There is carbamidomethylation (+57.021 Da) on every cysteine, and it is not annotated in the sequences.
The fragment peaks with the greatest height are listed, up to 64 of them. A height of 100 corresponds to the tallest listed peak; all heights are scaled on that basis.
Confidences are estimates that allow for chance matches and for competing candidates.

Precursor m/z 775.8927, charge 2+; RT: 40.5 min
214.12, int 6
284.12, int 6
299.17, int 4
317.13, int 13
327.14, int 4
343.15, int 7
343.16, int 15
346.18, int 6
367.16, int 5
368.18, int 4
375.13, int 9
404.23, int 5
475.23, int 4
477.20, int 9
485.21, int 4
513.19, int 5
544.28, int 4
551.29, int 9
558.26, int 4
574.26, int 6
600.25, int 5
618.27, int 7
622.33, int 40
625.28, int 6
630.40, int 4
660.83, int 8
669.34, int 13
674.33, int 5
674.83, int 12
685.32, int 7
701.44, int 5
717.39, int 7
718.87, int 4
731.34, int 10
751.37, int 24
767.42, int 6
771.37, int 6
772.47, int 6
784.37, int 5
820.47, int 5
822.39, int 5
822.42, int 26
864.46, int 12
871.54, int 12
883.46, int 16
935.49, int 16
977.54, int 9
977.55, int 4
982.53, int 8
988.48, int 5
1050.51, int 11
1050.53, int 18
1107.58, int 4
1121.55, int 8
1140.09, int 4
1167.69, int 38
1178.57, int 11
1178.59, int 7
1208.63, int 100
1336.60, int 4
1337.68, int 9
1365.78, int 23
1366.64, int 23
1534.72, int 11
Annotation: 883.46 y7 | 982.53 y8 | 1208.63 y10 | 1337.68 y11 | 669.34 y11 2+ | 718.87 y12 2+ | 214.12 b2 | 343.16 b3 | 660.83 y11-NH3 2+
ID: NVEPEVLM(ox)ESLFK, probability 0.90
Molecular formula: C69H111N15O23S | Calculated mass: 1549.7698 Da | Error: +0.7 ppm | Matched intensity: 25% | Cleavages seen: 5 of 12 | Source protein: DNA topoisomerase 4 subunit A (parC, O54478) | Neutral mass: 1549.771 Da
Further peaks fit a co-eluting peptide: GEPTPAQVAAAVTAIR, 2+, precursor 776.43. Ions: 630.40 y6 | 701.44 y7 | 772.47 y8 | 871.54 y9 | 1167.69 y12 | 1365.78 y14

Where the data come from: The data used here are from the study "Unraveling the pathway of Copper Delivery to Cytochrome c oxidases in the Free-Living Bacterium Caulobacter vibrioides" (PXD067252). The material is from Caulobacter vibrioides NA1000. Proteolysis was carried out with trypsin. MS/MS acquired on timsTOF Pro.